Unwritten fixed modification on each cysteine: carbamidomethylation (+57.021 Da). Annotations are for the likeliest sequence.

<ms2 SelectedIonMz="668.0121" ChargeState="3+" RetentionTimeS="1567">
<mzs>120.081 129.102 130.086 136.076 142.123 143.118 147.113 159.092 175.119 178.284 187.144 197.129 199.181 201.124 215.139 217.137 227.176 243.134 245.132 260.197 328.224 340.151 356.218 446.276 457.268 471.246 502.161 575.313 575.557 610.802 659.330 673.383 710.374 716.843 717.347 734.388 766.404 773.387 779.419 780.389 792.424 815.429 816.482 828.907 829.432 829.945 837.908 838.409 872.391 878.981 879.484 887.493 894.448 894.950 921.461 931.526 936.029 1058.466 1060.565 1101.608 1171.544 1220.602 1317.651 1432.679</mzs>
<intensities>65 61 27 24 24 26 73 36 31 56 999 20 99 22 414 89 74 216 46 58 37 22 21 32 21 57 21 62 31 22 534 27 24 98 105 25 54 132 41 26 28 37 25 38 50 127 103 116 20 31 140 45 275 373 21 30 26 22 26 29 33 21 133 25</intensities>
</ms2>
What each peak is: {"y1": 147.113, "y2": 260.197, "y3": 446.276, "y4": 575.313, "y7": 931.526, "y8": 1060.565, "y9": 1220.602, "y9 2+": 610.802, "y10": 1317.651, "y10 2+": 659.330, "y11": 1432.679, "y11 2+": 716.843, "y12 2+": 773.387, "y13 2+": 837.908, "y14 2+": 894.448, "b2": 215.139, "b3": 328.224, "b4": 457.268, "y1-H2O": 129.102, "y1-NH3": 130.086, "y13-H2O 2+": 828.907, "b2-H2O": 197.129, "a2": 187.144, "IL-CO internal": 199.181, "IL internal": 227.176, "LE internal": 243.134, "ILE internal": 356.218, "LELD internal": 471.246, "DPCE internal": 502.161, "imm W": 159.092, "y11 2+ iso1": 717.347, "y13 2+ iso1": 838.409, "y14 2+ iso1": 894.950}
Top candidate: TILELDPCEDKIEWIK [99%]
PTMs: only the fixed ones
Calculated monoisotopic mass: 2001.0129 Da
Share of listed intensity explained: 78%
Cleavages seen: 12 of 15
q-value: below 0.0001

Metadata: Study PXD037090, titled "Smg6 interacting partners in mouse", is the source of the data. The sample is from Mus musculus. Sample conditions: material: chromatoid body from testis; genotype: Smg6 germ-cell conditional knockout (Ngn3-Cre); extract: DDX4 immunoprecipitation (chromatoid body isolation). The peptides come from proteins digested with trypsin. Mass spectrometer: LTQ Orbitrap Elite. Fragmentation method: HCD.